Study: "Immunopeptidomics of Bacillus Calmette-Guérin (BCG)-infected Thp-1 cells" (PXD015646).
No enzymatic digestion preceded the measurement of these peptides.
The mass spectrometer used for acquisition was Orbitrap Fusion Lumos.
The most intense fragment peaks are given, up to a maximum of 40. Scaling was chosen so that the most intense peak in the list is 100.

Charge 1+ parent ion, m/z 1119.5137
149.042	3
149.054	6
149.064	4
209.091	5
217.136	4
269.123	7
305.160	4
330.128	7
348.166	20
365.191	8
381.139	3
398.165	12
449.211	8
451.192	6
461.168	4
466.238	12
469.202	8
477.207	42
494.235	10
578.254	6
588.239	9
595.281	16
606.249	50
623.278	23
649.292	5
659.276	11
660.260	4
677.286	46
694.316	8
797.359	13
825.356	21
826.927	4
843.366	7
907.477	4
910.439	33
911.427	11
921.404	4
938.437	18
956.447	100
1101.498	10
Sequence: [-17.0265]-QPREEAMLY (confidence 99%)
Molecular formula: C49H74N12O16S | Explained intensity: 59% | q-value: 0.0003 | Observed mass: 1118.506 Da | Residues whose order the peaks leave open: Q1-P2
Peak identities: 606.249 is b5-17 | 677.286 is b6-17 | 477.207 is b4-17 | 910.439 is a8 | 623.278 is b5 | 825.356 is b7 | 938.437 is b8 | 595.281 is a5 | 797.359 is a7 | 466.238 is a4 | 911.427 is y7 | 1101.498 is precursor-18 | 494.235 is b4 | 365.191 is b3 | 694.316 is b6 | 330.128 is internal EEA | 209.091 is b2 | 921.404 is b8-17 | 461.168 is internal EEAM